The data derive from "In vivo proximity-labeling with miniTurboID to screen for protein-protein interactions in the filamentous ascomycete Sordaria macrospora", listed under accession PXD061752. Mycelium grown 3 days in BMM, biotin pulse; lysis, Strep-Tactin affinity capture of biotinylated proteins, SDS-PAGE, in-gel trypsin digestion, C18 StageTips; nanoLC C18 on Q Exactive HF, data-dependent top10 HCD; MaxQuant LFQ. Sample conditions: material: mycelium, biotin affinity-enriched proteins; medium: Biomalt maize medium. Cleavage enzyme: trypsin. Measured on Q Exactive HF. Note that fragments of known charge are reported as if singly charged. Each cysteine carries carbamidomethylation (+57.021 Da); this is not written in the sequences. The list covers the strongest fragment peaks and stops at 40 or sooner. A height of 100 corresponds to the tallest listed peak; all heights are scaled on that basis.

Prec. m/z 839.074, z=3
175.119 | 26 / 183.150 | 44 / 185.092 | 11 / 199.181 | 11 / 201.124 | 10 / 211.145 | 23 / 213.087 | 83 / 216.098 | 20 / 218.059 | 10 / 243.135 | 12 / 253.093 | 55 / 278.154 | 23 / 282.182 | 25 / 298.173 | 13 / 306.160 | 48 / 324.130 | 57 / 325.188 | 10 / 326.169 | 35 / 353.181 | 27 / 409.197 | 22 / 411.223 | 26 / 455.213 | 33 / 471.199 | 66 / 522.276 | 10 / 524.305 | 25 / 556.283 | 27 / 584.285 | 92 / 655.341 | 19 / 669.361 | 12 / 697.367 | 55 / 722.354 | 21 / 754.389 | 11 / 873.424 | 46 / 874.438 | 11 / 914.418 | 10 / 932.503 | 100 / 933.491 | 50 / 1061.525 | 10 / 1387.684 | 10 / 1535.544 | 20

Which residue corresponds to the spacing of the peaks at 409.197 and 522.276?
Gap of 113.079 observed, consistent with residue mass 113.084 for leucine or isoleucine (L/I).

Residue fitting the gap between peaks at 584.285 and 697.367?
For a gap of 113.082, the match is leucine or isoleucine (L/I), with residue mass 113.084.

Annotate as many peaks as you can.
278.154 y_2 +MK
409.197 y_3 +M
522.276 y_4 +L
326.169 y_5^2 +E
722.354 y_6 +A
932.503 y_8 +PL
1061.525 y_9 +E
253.093 b_2 +DH
324.130 b_3 +A
471.199 b_4 +F
584.285 b_5 +I
697.367 b_6 +I
754.389 b_7 +G
914.418 b_8 +C
183.150 int(PL-CO)
185.092 int(PD-CO)
211.145 int(PL)
213.087 int(PD)
216.098 int(TN)
218.059 int(GC)
243.135 int(LE)
282.182 int(PLA)
411.223 int(EPLA)
455.213 int(PDLE)
524.305 int(PLAEL)

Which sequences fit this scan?
DHAFIIGCTNPDLEPLAELMMK (confidence 0.99)